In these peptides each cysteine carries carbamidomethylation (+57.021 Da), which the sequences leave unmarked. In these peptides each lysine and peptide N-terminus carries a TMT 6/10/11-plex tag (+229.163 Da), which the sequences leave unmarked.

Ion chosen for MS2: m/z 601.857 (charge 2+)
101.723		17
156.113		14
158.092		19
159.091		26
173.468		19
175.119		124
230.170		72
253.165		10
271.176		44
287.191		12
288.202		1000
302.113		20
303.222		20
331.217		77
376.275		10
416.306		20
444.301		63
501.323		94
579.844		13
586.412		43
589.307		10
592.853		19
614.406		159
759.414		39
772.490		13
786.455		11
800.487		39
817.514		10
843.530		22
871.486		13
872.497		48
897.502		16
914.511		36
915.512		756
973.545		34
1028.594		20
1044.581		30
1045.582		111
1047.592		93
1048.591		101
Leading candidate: TIGIWDIR
Match probability: 99%
Competing matches: none
PTMs: only the fixed ones | Calculated mass: 1201.7022 Da | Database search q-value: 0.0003
Fragment assignments:
- y1-17, 158.092
- immonium W, 159.091
- y1, 175.119
- intact tag, 230.170
- y2-17, 271.176
- y2, 288.202
- int WD, 302.113
- a1, 303.222
- b1, 331.217
- a2, 416.306
- b2, 444.301
- b3, 501.323
- a4, 586.412
- y4, 589.307
- parent-18^2, 592.853
- b4, 614.406
- y6, 759.414
- a5, 772.490
- b5, 800.487
- y7, 872.497
- b6-18, 897.502
- b6, 915.512
- b7, 1028.594

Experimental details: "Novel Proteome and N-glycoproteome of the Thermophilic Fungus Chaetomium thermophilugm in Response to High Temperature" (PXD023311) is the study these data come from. In terms of species, the sample is from Thermochaetoides thermophila. The sample: strain: CGMCC 3.17990; material: mycelium; medium: CCM medium; time: 3 days growth; temperature: 30, 50 and 55 °C mixed in one TMT set; fraction: 1. The sample was digested using trypsin. Data were collected with HCD fragmentation on Q Exactive Plus.